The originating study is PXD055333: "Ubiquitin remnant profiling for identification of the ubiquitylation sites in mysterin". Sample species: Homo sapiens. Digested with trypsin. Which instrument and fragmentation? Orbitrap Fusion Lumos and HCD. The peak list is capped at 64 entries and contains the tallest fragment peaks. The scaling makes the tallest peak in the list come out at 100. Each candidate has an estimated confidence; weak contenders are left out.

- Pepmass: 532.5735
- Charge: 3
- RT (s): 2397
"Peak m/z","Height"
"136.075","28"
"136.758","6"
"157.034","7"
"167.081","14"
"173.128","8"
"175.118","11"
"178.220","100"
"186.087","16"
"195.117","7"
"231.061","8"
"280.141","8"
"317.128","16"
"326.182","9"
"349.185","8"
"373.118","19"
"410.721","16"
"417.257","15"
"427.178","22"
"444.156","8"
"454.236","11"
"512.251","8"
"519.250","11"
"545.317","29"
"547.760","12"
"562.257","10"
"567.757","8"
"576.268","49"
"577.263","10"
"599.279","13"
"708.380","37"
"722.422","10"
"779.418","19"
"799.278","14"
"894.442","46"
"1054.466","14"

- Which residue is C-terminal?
  R, arginine.

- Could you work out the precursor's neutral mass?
  Take the m/z, subtract 1.00728, multiply what remains by 3, and you get 1594.699 Da.

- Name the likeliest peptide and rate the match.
  QMGQPC[Carbamidomethyl]DAYQK[GG]R
Conf.: 0.99

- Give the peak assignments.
  175.118 y1, 417.257 y2, 545.317 y3, 708.380 y4, 779.418 y5, 894.442 y6, 1054.466 y7, 576.268 y8(2+), 317.128 b3, 567.757 y8-NH3(2+), 427.178 b4-H2O, 186.087 internal GQ, 373.118 internal PC[Carbamidomethyl]D, 444.156 internal PC[Carbamidomethyl]DA, 136.075 immonium Y

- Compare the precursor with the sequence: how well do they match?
  Calc. m/z 532.5733, error +0.4 ppm.

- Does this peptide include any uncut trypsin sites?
  There are none.